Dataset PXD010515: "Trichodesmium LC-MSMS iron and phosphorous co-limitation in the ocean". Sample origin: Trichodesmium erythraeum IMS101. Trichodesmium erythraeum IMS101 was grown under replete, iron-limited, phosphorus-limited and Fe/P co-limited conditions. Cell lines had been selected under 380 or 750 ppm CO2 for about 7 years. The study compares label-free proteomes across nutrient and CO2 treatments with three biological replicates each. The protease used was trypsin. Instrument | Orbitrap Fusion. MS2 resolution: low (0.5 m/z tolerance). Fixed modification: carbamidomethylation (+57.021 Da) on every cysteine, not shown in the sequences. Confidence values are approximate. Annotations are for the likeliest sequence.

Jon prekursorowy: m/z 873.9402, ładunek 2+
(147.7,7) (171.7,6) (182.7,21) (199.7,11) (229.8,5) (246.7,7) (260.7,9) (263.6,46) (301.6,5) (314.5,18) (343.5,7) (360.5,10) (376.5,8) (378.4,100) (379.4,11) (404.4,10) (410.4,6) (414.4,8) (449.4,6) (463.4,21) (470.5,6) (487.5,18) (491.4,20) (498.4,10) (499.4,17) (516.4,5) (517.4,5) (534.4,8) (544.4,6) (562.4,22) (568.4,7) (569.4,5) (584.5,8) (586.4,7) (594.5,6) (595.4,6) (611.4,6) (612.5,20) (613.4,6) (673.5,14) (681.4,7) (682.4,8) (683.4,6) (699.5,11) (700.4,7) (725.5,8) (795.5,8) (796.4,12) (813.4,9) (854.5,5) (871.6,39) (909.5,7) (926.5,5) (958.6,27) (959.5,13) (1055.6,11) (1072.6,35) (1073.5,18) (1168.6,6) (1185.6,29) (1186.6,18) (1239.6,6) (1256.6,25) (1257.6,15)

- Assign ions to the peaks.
  487.5 = y(4); 673.5 = y(5); 871.6 = y(7); 958.6 = y(8); 1072.6 = y(9); 1185.6 = y(10); 1256.6 = y(11); 263.6 = b(2); 378.4 = b(3); 491.4 = b(4); 562.4 = b(5); 470.5 = y(4)-NH3; 854.5 = y(7)-NH3; 1055.6 = y(9)-NH3; 1168.6 = y(10)-NH3; 584.5 = y(10)-H2O++; 544.4 = b(5)-H2O; 463.4 = a(4); 534.4 = a(5); 379.4 = b(3) iso1; 959.5 = y(8) iso1; 1073.5 = y(9) iso1; 1186.6 = y(10) iso1; 1257.6 = y(11) iso1

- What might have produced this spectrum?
  DM(ox)DLALNSPTWNLIK
ID confidence: near certain

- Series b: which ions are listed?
  b2, b3, b4 and b5.

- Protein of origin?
  Nitrogenase protein alpha chain (nifD, O84929), residues 464 to 478.

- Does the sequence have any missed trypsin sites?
  It has none.